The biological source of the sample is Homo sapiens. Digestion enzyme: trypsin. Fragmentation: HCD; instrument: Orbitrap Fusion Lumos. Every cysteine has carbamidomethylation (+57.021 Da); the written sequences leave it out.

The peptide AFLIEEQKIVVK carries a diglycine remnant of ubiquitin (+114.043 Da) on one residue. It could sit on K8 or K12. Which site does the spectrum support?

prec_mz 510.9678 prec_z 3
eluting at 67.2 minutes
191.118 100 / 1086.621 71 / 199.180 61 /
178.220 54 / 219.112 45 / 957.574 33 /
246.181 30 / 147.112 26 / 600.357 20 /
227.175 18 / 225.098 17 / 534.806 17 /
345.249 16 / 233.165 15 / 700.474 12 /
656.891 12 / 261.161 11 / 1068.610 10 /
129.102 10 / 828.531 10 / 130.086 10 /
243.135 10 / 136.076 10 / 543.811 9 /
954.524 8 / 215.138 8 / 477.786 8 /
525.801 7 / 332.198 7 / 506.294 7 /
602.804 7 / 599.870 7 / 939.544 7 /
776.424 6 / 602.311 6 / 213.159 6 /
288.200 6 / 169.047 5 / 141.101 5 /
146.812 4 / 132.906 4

The site turns out to be K8: AFLIEEQK[+114.0429]IVVK. Ion evidence (y1 at 147.112, y2 at 246.181 and y3 at 345.249) fits K8, not K12.

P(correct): 99%
What each peak is: y1-H2O 129.102; y1-NH3 130.086; y1 147.112; a2 191.118; int LI-CO 199.180; int IV 213.159; int IE-CO 215.138; b2 219.112; int LI 227.175; int FL-CO 233.165; int IE 243.135; y2 246.181; int FL 261.161; b3 332.198; y3 345.249; y8-H2O++ 534.806; y8++ 543.811; y9++ 600.357; y10++ 656.891; y5 700.474; y6 828.531; y7-H2O 939.544; y7 957.574; y8-H2O 1068.610; y8 1086.621